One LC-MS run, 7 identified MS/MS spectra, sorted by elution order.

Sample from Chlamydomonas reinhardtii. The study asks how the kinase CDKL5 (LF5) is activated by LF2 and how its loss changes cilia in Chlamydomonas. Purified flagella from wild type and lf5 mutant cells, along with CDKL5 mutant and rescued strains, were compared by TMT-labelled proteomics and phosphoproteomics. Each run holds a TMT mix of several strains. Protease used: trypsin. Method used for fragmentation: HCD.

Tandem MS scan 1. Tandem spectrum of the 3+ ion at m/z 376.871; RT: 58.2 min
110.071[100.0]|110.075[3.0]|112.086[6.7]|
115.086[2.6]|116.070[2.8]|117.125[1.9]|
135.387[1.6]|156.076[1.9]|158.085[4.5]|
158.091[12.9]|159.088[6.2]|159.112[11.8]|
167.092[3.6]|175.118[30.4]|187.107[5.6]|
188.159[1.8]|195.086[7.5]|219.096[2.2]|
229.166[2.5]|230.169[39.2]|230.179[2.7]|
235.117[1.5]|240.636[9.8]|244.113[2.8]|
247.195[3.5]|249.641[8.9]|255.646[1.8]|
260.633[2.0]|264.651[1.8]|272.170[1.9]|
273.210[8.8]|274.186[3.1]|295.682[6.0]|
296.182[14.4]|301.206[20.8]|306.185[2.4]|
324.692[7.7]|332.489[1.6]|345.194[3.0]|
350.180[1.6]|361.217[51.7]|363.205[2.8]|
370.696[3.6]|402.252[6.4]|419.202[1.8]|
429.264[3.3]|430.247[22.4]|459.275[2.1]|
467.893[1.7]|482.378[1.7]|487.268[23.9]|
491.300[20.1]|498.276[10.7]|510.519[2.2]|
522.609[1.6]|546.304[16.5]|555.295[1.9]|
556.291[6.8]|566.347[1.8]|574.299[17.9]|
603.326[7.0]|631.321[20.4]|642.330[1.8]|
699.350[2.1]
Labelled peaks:
| m/z | ion |
|---|---|
| 110.071 | immonium H |
| 112.086 | immonium R-NH3 |
| 158.091 | y_1-NH3 |
| 159.112 | internal-SV-CO |
| 167.092 | internal-GH-CO |
| 175.118 | y_1 |
| 187.107 | internal-SV |
| 195.086 | internal-GH |
| 230.169 | tag ion |
| 240.636 | y_4-H2O^2 |
| 249.641 | y_4^2 |
| 273.210 | a_1 |
| 274.186 | y_2 |
| 301.206 | b_1 |
| 350.180 | y_7^2 |
| 361.217 | y_3 |
| 402.252 | a_2 |
| 419.202 | b_7-H2O^2 |
| 430.247 | b_2 |
| 459.275 | a_3 |
| 487.268 | b_3 |
| 498.276 | y_4 |
| 546.304 | a_4 |
| 555.295 | y_5 |
| 556.291 | b_4-H2O |
| 574.299 | b_4 |
| 603.326 | a_5 |
| 631.321 | b_5 |
| 642.330 | y_6 |
| 699.350 | y_7 |
Possible sequences:
  (+229.16)-AEGSGHSVR	99%
Mods: a TMT 6/10/11-plex tag on the N-terminus | Formula: C43[13C]4H78N15[15N]O16 | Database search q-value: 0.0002 | Taxon: Chlamydomonas reinhardtii | Precursor neutral mass: 1127.591 Da | Residues the ladder does not order: none

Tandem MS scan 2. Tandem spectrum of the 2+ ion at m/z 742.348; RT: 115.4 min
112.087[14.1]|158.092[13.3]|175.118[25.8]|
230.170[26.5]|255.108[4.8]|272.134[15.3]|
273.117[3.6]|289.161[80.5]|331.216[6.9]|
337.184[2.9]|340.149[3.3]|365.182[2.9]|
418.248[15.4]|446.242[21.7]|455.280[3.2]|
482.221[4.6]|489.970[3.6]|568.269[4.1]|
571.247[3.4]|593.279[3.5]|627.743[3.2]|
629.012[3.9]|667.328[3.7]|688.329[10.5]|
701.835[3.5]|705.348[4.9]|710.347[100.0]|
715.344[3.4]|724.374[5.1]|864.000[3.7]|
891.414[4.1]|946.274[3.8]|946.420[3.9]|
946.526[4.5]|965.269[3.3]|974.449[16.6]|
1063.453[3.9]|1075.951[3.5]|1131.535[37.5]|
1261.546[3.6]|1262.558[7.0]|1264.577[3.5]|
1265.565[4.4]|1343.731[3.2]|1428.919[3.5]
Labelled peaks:
| m/z | ion |
|---|---|
| 112.087 | immonium R-NH3 |
| 158.092 | y_1-NH3 |
| 175.118 | y_1 |
| 230.170 | tag ion |
| 272.134 | y_2-NH3 |
| 289.161 | y_2 |
| 331.216 | b_1 |
| 418.248 | a_2 |
| 446.242 | b_2 |
| 593.279 | b_3 |
| 688.329 | y_6-NH3 |
| 705.348 | y_6 |
| 710.347 | precursor-CH4SO^2 |
| 715.344 | b_5-CH4SO |
| 891.414 | y_8 |
| 974.449 | y_9-CH4SO |
| 1131.535 | b_9-CH4SO |
Possible sequences:
  (+229.16)-TDM(+15.99)GETTVDNR	99%
Mods: a TMT 6/10/11-plex tag on the N-terminus and oxidation on M3 | Formula: C55[13C]4H99N16[15N]O25S | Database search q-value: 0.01 | Precursor neutral mass: 1482.681 Da | Residues the ladder does not order: G4-E5, T6-D9

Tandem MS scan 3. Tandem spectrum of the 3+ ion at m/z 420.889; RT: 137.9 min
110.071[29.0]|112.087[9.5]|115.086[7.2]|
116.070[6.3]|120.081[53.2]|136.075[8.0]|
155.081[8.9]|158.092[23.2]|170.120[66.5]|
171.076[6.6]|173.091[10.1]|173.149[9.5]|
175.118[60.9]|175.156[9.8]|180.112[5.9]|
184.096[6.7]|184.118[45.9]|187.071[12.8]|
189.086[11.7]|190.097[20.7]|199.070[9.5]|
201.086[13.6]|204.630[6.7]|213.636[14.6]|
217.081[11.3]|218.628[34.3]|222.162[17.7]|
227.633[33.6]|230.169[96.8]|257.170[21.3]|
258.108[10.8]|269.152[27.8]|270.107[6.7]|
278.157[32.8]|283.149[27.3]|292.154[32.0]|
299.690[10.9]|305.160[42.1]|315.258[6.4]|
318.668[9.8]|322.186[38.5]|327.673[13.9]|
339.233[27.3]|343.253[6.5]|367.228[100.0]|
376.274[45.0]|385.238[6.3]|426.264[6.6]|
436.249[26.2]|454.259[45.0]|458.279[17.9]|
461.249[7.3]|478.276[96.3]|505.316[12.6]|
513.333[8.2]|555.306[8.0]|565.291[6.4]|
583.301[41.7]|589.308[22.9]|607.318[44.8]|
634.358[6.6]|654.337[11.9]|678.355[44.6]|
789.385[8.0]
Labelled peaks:
| m/z | ion |
|---|---|
| 110.071 | immonium H |
| 112.087 | immonium R-NH3 |
| 120.081 | immonium F |
| 158.092 | y_1-NH3 |
| 173.091 | internal-EA-CO |
| 175.118 | y_1 |
| 184.118 | b_1^2 |
| 187.071 | internal-EG |
| 189.086 | internal-SE-CO |
| 199.070 | internal-SE-H2O |
| 201.086 | internal-EA |
| 217.081 | internal-SE |
| 218.628 | b_2-H2O^2 |
| 227.633 | b_2^2 |
| 230.169 | tag ion |
| 258.108 | internal-AEG |
| 283.149 | b_3-H2O^2 |
| 292.154 | b_3^2 |
| 305.160 | y_2-NH3 |
| 318.668 | b_4-H2O^2 |
| 322.186 | y_2 |
| 327.673 | b_4^2 |
| 339.233 | a_1 |
| 367.228 | b_1 |
| 426.264 | a_2 |
| 436.249 | b_2-H2O |
| 454.259 | b_2 |
| 461.249 | y_4-NH3 |
| 478.276 | y_4 |
| 555.306 | a_3 |
| 565.291 | b_3-H2O |
| 583.301 | b_3 |
| 589.308 | y_5-H2O |
| 607.318 | y_5 |
| 654.337 | b_4 |
| 678.355 | y_6 |
| 789.385 | y_7-H2O |
Possible sequences:
  (+229.16)-HSEAEGVFR	99%
Mods: a TMT 6/10/11-plex tag on the N-terminus | Formula: C52[13C]4H86N15[15N]O17 | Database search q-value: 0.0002 | Taxon: Chlamydomonas reinhardtii | Precursor neutral mass: 1259.645 Da | Residues the ladder does not order: G6-V7

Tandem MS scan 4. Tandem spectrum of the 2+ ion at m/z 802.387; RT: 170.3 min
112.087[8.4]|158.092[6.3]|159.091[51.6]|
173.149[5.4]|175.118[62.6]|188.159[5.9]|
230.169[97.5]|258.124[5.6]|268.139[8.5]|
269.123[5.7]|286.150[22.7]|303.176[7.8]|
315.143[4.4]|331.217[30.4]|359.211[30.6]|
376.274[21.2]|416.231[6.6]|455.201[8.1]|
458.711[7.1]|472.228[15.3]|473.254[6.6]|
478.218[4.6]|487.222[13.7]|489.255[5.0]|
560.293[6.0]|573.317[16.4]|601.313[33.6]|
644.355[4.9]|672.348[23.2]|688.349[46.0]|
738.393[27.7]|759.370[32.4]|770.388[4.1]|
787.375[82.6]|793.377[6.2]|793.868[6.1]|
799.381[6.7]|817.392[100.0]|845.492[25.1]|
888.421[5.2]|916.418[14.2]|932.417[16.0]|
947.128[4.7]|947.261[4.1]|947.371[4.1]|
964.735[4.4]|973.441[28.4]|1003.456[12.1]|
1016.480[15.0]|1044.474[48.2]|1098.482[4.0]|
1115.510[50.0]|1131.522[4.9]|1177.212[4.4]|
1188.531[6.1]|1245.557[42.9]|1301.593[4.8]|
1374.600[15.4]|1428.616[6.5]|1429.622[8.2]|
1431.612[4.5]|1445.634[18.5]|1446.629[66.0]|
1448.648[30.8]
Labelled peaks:
| m/z | ion |
|---|---|
| 112.087 | immonium R-NH3 |
| 158.092 | y_1-NH3 |
| 159.091 | immonium W |
| 175.118 | y_1 |
| 230.169 | tag ion |
| 258.124 | internal-AW |
| 286.150 | y_2-NH3 |
| 303.176 | y_2 |
| 315.143 | internal-WQ |
| 331.217 | a_1 |
| 359.211 | b_1 |
| 416.231 | b_2 |
| 472.228 | y_3-NH3 |
| 473.254 | b_3 |
| 489.255 | y_3 |
| 560.293 | y_4 |
| 573.317 | a_4 |
| 601.313 | b_4 |
| 644.355 | a_5 |
| 672.348 | b_5 |
| 688.349 | y_6 |
| 787.375 | b_6 |
| 793.377 | precursor-H2O^2 |
| 793.868 | precursor-NH3^2 |
| 799.381 | y_7-H2O |
| 817.392 | y_7 |
| 888.421 | a_7 |
| 916.418 | b_7 |
| 932.417 | y_8 |
| 973.441 | b_8 |
| 1003.456 | y_9 |
| 1016.480 | a_9 |
| 1044.474 | b_9 |
| 1098.482 | b_10-NH3 |
| 1115.510 | b_10 |
| 1131.522 | y_10 |
| 1188.531 | y_11 |
| 1245.557 | y_12 |
| 1301.593 | b_11 |
Possible sequences:
  (+229.16)-EGGQADEGAAWQR	99%
Mods: a TMT 6/10/11-plex tag on the N-terminus | Formula: C64[13C]4H103N20[15N]O24 | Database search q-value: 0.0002 | Taxon: Chlamydomonas reinhardtii | Precursor neutral mass: 1602.759 Da | Residues the ladder does not order: none

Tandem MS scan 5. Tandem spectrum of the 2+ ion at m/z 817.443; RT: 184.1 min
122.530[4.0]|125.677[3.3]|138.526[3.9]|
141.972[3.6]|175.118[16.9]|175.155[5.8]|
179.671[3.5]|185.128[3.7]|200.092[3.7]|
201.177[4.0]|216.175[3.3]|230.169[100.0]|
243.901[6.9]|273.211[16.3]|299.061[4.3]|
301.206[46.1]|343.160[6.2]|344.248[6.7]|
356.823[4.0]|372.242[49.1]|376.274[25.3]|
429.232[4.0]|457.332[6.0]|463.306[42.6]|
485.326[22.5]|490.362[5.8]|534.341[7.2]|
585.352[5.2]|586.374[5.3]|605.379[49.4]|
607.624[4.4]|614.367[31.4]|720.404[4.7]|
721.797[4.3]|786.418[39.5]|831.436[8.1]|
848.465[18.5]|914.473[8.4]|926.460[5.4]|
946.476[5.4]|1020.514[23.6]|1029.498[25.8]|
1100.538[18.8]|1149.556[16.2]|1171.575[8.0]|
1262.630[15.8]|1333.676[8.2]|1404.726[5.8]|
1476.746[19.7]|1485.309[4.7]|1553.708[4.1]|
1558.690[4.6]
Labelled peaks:
| m/z | ion |
|---|---|
| 185.128 | internal-AL |
| 230.169 | tag ion |
| 273.211 | a_1 |
| 301.206 | b_1 |
| 344.248 | a_2 |
| 372.242 | b_2 |
| 376.274 | y_1 |
| 457.332 | a_3 |
| 463.306 | y_2 |
| 485.326 | b_3 |
| 534.341 | y_3 |
| 586.374 | a_4 |
| 605.379 | y_4 |
| 614.367 | b_4 |
| 720.404 | y_5 |
| 786.418 | b_6 |
| 831.436 | y_6-NH3 |
| 848.465 | y_6 |
| 914.473 | b_7 |
| 1020.514 | y_8 |
| 1029.498 | b_8 |
| 1100.538 | b_9 |
| 1149.556 | y_9 |
| 1171.575 | b_10 |
| 1262.630 | y_10 |
| 1333.676 | y_11 |
Possible sequences:
  (+229.16)-AALEGDQDAASK(+229.16)	99%
Mods: a TMT 6/10/11-plex tag on the N-terminus and a TMT 6/10/11-plex tag on K12 | Formula: C63[13C]8H118N16[15N]2O25 | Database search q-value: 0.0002 | Taxon: Chlamydomonas reinhardtii | Precursor neutral mass: 1632.871 Da | Residues the ladder does not order: G5-D6

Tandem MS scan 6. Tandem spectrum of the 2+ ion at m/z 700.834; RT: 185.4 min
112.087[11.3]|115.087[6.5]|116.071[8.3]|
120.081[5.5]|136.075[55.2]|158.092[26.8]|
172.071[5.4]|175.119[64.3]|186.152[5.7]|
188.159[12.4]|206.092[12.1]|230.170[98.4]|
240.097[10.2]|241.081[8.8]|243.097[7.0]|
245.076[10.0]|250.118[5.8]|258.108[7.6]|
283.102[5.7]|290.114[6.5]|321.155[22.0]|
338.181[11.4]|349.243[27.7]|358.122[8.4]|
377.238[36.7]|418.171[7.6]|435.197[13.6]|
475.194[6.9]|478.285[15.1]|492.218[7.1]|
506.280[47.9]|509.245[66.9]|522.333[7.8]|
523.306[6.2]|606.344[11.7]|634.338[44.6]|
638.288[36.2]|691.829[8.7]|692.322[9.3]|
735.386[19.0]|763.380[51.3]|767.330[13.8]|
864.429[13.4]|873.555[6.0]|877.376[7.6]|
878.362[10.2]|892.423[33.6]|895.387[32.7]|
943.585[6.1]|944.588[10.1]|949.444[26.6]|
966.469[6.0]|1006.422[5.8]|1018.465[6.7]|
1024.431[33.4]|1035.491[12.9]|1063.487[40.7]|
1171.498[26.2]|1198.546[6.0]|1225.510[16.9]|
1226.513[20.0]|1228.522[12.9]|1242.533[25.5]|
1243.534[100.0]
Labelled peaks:
| m/z | ion |
|---|---|
| 112.087 | immonium R-NH3 |
| 120.081 | immonium F |
| 136.075 | immonium Y |
| 158.092 | y_1-NH3 |
| 172.071 | internal-GN |
| 175.119 | y_1 |
| 230.170 | tag ion |
| 240.097 | internal-EQ-H2O |
| 258.108 | internal-EQ |
| 321.155 | y_2-NH3 |
| 338.181 | y_2 |
| 349.243 | a_1 |
| 377.238 | b_1 |
| 435.197 | y_3-NH3 |
| 478.285 | a_2 |
| 492.218 | y_4-NH3 |
| 506.280 | b_2 |
| 509.245 | y_4 |
| 606.344 | a_3 |
| 634.338 | b_3 |
| 638.288 | y_5 |
| 691.829 | precursor-H2O^2 |
| 692.322 | precursor-NH3^2 |
| 735.386 | a_4 |
| 763.380 | b_4 |
| 767.330 | y_6 |
| 864.429 | a_5 |
| 877.376 | y_7-H2O |
| 878.362 | y_7-NH3 |
| 892.423 | b_5 |
| 895.387 | y_7 |
| 949.444 | b_6 |
| 1006.422 | y_8-H2O |
| 1024.431 | y_8 |
| 1035.491 | a_7 |
| 1063.487 | b_7 |
Possible sequences:
  (+229.16)-FEQEEGNYR	99%
Mods: a TMT 6/10/11-plex tag on the N-terminus | Formula: C58[13C]4H90N15[15N]O21 | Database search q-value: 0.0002 | Taxon: Chlamydomonas reinhardtii | Precursor neutral mass: 1399.653 Da | Residues the ladder does not order: none

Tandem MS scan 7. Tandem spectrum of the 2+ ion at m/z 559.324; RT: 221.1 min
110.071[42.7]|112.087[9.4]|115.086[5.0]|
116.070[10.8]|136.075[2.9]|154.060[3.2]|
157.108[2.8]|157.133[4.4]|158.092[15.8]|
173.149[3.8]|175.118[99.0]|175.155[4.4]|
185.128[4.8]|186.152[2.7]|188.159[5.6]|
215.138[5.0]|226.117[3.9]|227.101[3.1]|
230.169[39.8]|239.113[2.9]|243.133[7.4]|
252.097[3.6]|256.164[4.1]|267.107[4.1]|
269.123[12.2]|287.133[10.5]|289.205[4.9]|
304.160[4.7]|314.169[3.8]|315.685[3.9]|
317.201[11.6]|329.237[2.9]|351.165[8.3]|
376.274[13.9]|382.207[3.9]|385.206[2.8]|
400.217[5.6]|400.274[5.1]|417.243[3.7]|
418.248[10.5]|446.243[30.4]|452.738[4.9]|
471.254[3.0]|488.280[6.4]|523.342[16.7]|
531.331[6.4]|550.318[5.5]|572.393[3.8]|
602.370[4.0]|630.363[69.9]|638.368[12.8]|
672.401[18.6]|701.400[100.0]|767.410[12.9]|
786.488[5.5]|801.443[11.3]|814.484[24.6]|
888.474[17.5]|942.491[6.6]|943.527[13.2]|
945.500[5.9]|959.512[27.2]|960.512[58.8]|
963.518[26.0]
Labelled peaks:
| m/z | ion |
|---|---|
| 112.087 | immonium R-NH3 |
| 157.108 | y_1-H2O |
| 157.133 | internal-LA-CO |
| 158.092 | y_1-NH3 |
| 175.118 | y_1 |
| 185.128 | internal-LA |
| 215.138 | internal-EL-CO |
| 230.169 | tag ion |
| 243.133 | internal-EL |
| 256.164 | internal-LAA |
| 287.133 | y_2-NH3 |
| 289.205 | a_1 |
| 304.160 | y_2 |
| 314.169 | internal-ELA |
| 317.201 | b_1 |
| 385.206 | internal-ELAA |
| 400.217 | y_3-NH3 |
| 417.243 | y_3 |
| 418.248 | a_2 |
| 446.243 | b_2 |
| 471.254 | y_4-NH3 |
| 488.280 | y_4 |
| 531.331 | a_3 |
| 550.318 | precursor-H2O^2 |
| 602.370 | a_4 |
| 630.363 | b_4 |
| 672.401 | y_6 |
| 701.400 | b_5 |
| 786.488 | a_6 |
| 801.443 | y_7 |
| 814.484 | b_6 |
| 943.527 | b_7 |
Possible sequences:
  (+229.16)-SELAALER	99%
Mods: a TMT 6/10/11-plex tag on the N-terminus | Formula: C45[13C]4H85N12[15N]O16 | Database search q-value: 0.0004 | Taxon: Chlamydomonas reinhardtii | Precursor neutral mass: 1116.633 Da | Residues the ladder does not order: L3-A4